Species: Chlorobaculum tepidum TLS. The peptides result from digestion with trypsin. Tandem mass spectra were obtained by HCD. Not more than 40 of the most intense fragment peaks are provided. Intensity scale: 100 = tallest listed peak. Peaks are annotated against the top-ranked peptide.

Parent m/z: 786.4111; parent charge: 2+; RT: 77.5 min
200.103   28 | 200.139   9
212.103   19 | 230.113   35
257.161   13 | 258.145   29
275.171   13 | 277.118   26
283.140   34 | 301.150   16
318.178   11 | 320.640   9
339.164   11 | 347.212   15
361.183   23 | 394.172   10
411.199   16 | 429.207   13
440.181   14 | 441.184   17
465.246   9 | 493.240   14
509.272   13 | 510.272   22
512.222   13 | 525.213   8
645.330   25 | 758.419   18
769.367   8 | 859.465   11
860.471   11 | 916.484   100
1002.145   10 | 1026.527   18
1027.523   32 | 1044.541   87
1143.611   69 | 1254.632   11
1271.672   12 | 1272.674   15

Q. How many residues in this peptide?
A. A total of 16 residues.

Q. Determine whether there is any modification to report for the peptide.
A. None to report.

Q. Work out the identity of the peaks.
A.
- y3 +GER, 361.183
- y6 +NGI, 645.330
- y7 +I, 758.419
- y8 +T, 859.465
- y9 +G, 916.484
- y10 +Q, 1044.541
- y11 +V, 1143.611
- y12 +Q, 1271.672
- b3 +AGA, 200.103
- b4 +T, 301.150
- b5 +Q, 429.207
- y10-H2O, 1026.527
- y10-NH3, 1027.523
- y12-NH3, 1254.632
- b4-H2O, 283.140
- b5-H2O, 411.199
- b6-H2O, 510.272
- int(TQ-H2O), 212.103
- int(TQ), 230.113
- y8 13C, 860.471
- y12 13C, 1272.674

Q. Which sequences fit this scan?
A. AGATQVQGTINGIGER
Certainty: 99%